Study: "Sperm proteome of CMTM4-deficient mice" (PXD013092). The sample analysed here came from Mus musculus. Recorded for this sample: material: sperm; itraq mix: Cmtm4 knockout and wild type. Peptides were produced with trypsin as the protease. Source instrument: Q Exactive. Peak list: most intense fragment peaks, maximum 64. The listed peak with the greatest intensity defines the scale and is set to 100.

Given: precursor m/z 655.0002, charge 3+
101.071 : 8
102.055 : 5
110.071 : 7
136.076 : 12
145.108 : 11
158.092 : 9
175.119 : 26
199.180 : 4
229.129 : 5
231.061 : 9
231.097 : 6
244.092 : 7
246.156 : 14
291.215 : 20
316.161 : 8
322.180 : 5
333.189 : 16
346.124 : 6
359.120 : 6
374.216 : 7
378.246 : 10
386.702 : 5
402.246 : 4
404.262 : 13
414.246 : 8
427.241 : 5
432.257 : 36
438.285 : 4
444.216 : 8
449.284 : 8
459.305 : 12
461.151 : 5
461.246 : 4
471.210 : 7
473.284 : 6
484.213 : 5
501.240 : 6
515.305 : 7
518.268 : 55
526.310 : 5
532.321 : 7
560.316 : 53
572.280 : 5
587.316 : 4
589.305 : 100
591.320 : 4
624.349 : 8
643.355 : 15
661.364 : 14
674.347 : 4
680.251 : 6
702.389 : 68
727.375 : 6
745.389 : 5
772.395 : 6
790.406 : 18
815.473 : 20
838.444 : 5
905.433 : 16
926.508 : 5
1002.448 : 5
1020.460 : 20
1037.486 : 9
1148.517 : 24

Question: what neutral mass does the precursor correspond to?
Neutral mass: 1961.979 Da; formula: (m/z − 1.00728) × 3.

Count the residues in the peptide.
It has 17 residues.

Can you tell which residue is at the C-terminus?
Arginine (R)

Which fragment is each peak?
imm. Q (101.07) | imm. E (102.06) | intact tag (145.11) | y1-NH3 (158.09) | y1 (175.12) | y2-NH3 (229.13) | int DD (231.06) | int TE (231.10) | int DQ (244.09) | b1 (246.16) | y3-NH3 (316.16) | b2 (333.19) | int TED (346.12) | int DDQ (359.12) | a3 (404.26) | b3-H2O (414.25) | b3 (432.26) | y4-NH3 (444.22) | int TEDD (461.15) | y4 (461.25) | y5-NH3 (501.24) | y5 (518.27) | a4 (532.32) | b4 (560.32) | y6-NH3 (572.28) | y6 (589.31) | b5-H2O (643.36) | b5 (661.36) | y7 (702.39) | b6-H2O (772.40) | b6 (790.41) | y8 (815.47) | b7 (905.43) | y9-NH3 (926.51) | b8-H2O (1002.45) | b8 (1020.46) | b9 (1148.52)

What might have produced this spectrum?
1) [iTRAQ4plex]-TSVQTEDDQLIAGQSAR (99%)

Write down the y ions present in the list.
y1, y4, y5, y6, y7 and y8.

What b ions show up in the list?
b1, b2, b3, b4, b5, b6, b7, b8 and b9.

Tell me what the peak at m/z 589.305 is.
The peak at m/z 589.305 is y6: the last 6 residues (AGQSAR), charge 1+.

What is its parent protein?
Catenin alpha-1 (Ctnna1, P26231), residues 654 to 670; the same sequence is also encoded elsewhere (other genes: 1).